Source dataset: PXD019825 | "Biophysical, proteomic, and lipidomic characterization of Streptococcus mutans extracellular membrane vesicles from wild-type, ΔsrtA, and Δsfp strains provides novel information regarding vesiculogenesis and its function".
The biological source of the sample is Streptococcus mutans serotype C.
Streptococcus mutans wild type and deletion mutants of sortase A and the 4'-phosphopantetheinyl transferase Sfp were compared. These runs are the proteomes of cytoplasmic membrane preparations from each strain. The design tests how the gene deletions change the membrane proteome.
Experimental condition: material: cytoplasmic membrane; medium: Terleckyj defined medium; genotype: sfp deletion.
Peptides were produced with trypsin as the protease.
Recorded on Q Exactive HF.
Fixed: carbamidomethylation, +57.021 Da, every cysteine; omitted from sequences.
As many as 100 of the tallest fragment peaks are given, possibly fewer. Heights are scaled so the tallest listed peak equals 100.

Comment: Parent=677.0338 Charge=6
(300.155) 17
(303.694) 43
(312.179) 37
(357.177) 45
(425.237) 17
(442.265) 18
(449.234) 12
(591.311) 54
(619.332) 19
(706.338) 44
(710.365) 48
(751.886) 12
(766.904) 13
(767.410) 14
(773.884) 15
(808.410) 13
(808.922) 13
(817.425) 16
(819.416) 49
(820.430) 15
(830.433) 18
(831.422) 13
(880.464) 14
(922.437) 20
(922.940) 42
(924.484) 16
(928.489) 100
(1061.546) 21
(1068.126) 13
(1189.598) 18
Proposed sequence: LKDLGYYHSTLAGLTVGIADIPVIDNKQEIIDAAHHR
Reliability: fairly high, 90%
PTMs: none; Formula: C182H290N50O55; Calculated mass: 4056.1433 Da; Mass error: +3.9 ppm; Species: Streptococcus mutans; Observed mass: 4056.159 Da
Peak assignments: 300.16 [int(IAD)], 312.18 [y2], 357.18 [int(GIAD)], 425.24 [int(DIPV)], 449.23 [y3], 591.31 [y5], 619.33 [y16 3+], 706.34 [y6], 710.37 [b13 2+], 766.90 [b14 2+], 767.41 [b14 2+ iso1], 773.88 [y13 2+], 808.92 [b15-NH3 2+], 817.43 [b15 2+], 819.42 [y7], 830.43 [y14 2+], 928.49 [y16 2+], 1061.55 [y9], 1189.60 [y10]